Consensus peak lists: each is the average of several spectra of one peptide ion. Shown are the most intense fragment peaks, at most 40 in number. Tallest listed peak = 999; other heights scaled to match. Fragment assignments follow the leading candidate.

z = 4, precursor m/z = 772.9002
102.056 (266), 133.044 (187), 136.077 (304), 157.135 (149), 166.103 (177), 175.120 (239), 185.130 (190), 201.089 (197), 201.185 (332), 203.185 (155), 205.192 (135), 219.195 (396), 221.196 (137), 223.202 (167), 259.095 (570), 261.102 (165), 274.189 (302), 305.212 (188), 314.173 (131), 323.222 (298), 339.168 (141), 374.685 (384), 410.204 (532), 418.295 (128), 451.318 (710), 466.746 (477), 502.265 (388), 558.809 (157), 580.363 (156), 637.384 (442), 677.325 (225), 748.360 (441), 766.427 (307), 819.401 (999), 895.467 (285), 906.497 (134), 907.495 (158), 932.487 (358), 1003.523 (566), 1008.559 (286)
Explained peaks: imm(E) (102.06), imm(C(cam)) (133.04), imm(Y) (136.08), AL-CO internal (157.14), AL internal (185.13), AE internal (201.09), EE internal (259.10), intact tag (305.21), LAE internal (314.17), y1 (451.32), y2 (580.36), y3 (637.38), b3 (677.33), b4 (748.36), y4 (766.43), b5 (819.40), y5 (895.47), b6 (932.49), b7 (1003.52), y6 (1008.56)
ID: [iTRAQ8plex]-C[Pyro-carbamidomethyl]TQAALALAELC[Carbamidomethyl]YNTLLEEGEK[iTRAQ8plex]
Certainty: 0.99
Other contenders: none in contention
PTMs: an iTRAQ 8-plex tag on the N-terminus, cyclised carbamidomethylation on C1, carbamidomethylation on C12 and an iTRAQ 8-plex tag on K22; Intensity explained: 58%; Protein: Glycerol dehydrogenase (gldA, P0A9S5); Organism: Escherichia coli

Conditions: Organism(s): Escherichia coli. Dissociation method: HCD.